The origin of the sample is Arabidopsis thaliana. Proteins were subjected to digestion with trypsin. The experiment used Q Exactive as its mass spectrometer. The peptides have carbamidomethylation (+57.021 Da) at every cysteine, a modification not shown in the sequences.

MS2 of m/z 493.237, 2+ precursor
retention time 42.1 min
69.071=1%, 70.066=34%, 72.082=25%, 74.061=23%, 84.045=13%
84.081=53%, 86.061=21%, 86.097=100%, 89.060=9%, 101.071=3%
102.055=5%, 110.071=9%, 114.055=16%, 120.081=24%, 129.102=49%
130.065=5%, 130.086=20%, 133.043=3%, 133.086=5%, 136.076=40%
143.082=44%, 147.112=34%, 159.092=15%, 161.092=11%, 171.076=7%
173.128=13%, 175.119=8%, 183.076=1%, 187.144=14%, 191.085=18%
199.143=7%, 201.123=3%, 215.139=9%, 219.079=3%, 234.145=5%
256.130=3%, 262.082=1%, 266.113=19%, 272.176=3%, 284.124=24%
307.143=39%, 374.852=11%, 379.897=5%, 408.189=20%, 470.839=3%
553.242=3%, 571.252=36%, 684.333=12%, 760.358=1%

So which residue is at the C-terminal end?
Lysine, i.e. K.

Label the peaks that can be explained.
y1+ = 147.112 | y2+ = 307.143 | y3+ = 408.189 | y4+ = 571.252 | y5+ = 684.333 | b1+ = 114.055 | y1-H2O+ = 129.102 | y1-NH3+ = 130.086 | y4-H2O+ = 553.242 | b2-H2O+ = 183.076 | b3-H2O+ = 284.124 | a1+ = 86.061 | int. TI-CO = 187.144 | int. TI = 215.139 | int. TC = 262.082 | imm(T) = 74.061 | imm(K-NH3) = 84.081 | imm(L/I) = 86.097 | imm(C(cam)) = 133.043 | imm(Y) = 136.076

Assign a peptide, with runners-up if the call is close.
[+42.0106]-ASTIYTCK (prob. 99%)

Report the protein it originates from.
(thale cress) hypothetical protein (AT9943_LOCUS6982, A0A7G2EAE8), residues 2 to 9 (other genes whose proteins hold it: 1).